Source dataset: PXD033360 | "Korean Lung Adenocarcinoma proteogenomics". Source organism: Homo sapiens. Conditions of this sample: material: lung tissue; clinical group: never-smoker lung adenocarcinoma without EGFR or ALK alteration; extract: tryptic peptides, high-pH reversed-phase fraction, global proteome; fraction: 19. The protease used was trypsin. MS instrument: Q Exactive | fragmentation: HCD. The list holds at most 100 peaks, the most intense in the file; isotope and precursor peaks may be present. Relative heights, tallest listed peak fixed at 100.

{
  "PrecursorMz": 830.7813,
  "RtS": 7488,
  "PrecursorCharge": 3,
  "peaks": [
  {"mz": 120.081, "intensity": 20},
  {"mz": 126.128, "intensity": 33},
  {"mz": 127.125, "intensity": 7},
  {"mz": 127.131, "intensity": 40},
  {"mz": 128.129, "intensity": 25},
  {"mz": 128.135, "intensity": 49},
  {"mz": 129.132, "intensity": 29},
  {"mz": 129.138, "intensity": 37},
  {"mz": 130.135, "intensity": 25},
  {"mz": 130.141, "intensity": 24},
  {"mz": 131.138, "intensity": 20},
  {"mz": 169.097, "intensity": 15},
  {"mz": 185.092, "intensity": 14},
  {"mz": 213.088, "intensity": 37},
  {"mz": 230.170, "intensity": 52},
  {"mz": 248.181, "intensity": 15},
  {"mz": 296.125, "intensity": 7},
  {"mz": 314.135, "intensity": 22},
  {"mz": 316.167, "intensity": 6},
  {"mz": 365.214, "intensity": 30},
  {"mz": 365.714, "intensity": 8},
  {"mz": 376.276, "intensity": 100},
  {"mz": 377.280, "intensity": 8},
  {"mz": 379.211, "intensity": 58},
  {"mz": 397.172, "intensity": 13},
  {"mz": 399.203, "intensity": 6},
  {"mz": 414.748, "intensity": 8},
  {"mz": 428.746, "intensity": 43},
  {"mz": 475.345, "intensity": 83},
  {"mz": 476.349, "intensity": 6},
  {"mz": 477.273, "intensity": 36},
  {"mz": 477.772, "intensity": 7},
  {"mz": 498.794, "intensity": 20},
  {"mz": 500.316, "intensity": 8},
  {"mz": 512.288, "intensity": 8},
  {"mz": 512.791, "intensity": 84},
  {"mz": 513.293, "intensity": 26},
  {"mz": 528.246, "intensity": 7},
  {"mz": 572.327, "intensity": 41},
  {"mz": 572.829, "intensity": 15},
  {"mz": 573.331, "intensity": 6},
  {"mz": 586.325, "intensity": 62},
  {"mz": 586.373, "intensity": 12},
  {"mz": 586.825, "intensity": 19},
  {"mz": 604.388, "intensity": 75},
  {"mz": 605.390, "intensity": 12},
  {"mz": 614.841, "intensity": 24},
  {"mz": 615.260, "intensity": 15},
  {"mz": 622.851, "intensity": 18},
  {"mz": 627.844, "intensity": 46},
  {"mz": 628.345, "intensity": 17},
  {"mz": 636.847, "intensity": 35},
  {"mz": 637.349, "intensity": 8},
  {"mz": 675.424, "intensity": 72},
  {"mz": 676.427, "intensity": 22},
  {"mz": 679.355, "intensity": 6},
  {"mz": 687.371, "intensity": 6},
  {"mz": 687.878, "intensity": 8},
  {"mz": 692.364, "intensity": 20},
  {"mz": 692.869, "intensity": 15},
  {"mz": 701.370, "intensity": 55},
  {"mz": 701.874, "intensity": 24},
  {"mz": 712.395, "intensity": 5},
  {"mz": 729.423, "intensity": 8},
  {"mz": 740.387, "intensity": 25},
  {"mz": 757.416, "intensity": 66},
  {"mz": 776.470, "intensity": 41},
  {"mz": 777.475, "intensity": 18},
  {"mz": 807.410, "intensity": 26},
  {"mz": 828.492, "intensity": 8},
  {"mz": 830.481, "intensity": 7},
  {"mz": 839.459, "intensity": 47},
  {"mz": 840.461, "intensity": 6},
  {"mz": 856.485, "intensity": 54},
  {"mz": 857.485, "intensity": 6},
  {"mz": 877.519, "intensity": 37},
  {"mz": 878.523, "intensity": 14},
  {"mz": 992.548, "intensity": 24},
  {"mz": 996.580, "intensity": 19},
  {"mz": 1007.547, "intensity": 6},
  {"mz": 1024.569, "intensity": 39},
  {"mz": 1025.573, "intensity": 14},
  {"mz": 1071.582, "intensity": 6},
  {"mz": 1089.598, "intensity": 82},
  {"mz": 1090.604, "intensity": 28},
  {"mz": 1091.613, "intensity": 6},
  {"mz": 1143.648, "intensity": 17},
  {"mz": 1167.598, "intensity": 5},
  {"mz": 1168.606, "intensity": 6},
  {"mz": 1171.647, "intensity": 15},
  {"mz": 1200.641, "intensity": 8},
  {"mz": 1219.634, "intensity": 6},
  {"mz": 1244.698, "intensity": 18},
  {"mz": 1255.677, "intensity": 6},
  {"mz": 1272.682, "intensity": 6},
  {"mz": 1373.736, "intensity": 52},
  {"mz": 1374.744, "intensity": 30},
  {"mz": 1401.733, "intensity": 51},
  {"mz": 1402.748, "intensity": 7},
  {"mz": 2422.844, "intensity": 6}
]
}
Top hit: (tmt)-NRQEVPAFTEPDTTAEVK(tmt)
P(correct): 99%
Modified residues: a TMT 6/10/11-plex tag on the N-terminus and a TMT 6/10/11-plex tag on K18 | Theoretical neutral mass: 2489.3168 Da | Precursor error: +2.1 ppm | Backbone bonds with an ion: 15 of 17 | Observed mass: 2489.322 Da | Order not fixed by the main ion series: N1-R2, Q3-E4
Fragment ions: 120.08 = Imm-F | 126.13 = tag reporter | 127.13 = tag reporter | 127.13 = tag reporter | 128.13 = tag reporter | 128.14 = tag reporter | 129.13 = tag reporter | 129.14 = tag reporter | 130.14 = tag reporter | 130.14 = tag reporter | 131.14 = tag reporter | 169.10 = int(PA) | 185.09 = int(PD-CO) | 213.09 = int(PD) | 230.17 = intact tag | 296.13 = int(PDT-H2O) | 314.14 = int(PDT) | 316.17 = int(PAF) | 376.28 = y1 | 377.28 = y1 iso1 | 379.21 = b4^2 | 428.75 = b5^2 | 475.35 = y2 | 476.35 = y2 iso1 | 477.27 = b6^2 | 477.77 = b6^2 iso1 | 500.32 = b2 | 512.79 = b7^2 | 513.29 = b7^2 iso1 | 586.33 = b8^2 | 586.37 = y3-H2O | 586.83 = b8^2 iso1 | 604.39 = y3 | 605.39 = y3 iso1 | 615.26 = int(PDTTAE) | 627.84 = b9-H2O^2 | 628.35 = b9-H2O^2 iso1 | 636.85 = b9^2 | 637.35 = b9^2 iso1 | 675.42 = y4 | 676.43 = y4 iso1 | 692.36 = b10-H2O^2 | 692.87 = b10-H2O^2 iso1 | 701.37 = b10^2 | 701.87 = b10^2 iso1 | 729.42 = a4 | 740.39 = b4-NH3 | 757.42 = b4 | 776.47 = y5 | 777.48 = y5 iso1 | 807.41 = b12^2 | 828.49 = a5 | 839.46 = b5-NH3 | 840.46 = b5-NH3 iso1 | 856.49 = b5 | 857.49 = b5 iso1 | 877.52 = y6 | 878.52 = y6 iso1 | 992.55 = y7 | 996.58 = a7 | 1007.55 = b7-NH3 | 1024.57 = b7 | 1025.57 = b7 iso1 | 1071.58 = y8-H2O | 1089.60 = y8 | 1090.60 = y8 iso1 | 1091.61 = y8 iso2 | 1143.65 = a8 | 1171.65 = b8 | 1200.64 = y9-H2O | 1244.70 = a9 | 1272.68 = b9 | 1373.74 = a10 | 1374.74 = a10 iso1 | 1401.73 = b10 | 1402.75 = b10 iso1